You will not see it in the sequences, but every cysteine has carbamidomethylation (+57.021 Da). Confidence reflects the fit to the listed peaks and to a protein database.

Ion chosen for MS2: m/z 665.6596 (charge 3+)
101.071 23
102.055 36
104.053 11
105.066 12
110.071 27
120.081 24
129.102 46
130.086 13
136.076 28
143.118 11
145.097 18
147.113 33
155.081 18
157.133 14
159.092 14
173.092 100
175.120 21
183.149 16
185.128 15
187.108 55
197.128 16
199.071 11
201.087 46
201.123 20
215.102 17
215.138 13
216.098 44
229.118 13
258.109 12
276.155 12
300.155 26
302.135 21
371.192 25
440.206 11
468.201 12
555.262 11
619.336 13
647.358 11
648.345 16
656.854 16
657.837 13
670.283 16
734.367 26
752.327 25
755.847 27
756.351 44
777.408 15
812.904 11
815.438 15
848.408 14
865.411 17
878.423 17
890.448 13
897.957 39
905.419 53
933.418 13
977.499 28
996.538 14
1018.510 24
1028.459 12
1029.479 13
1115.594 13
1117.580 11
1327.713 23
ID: AEGICHPIVLGNDETIEK, probability 90%
PTMs: only the fixed ones; Molecular formula: C85H139N23O30S; Calculated mass: 1993.9779 Da; Error: -10.5 ppm; Share of listed intensity explained: 46%; Cleavages seen: 12 of 17; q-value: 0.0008; Observed mass: 1993.957 Da; Order taken from the database: A1-E2, C5-H6, P7-I8, E14-I16
Fragment matches: 102.06 E immonium, 110.07 H immonium, 129.10 y1-H2O, 130.09 y1-NH3, 147.11 y1, 173.09 a2, 201.09 b2, 258.11 b3, 276.16 y2, 300.16 internal-EGI, 371.19 b4, 468.20 internal-GICH, 619.34 y5, 734.37 y6, 812.90 y14^2, 848.41 y7, 878.42 b8, 897.96 y16^2, 905.42 y8, 977.50 b9, 1018.51 y9, 1117.58 y10, 1327.71 y12

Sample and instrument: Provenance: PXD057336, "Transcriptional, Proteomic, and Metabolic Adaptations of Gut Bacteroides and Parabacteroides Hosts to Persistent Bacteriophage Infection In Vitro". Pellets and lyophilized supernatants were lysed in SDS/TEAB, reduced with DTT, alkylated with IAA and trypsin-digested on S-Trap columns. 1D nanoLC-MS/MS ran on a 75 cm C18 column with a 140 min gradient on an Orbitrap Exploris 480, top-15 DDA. Proteins were subjected to digestion with trypsin. Acquired on Orbitrap Exploris 480 with HCD.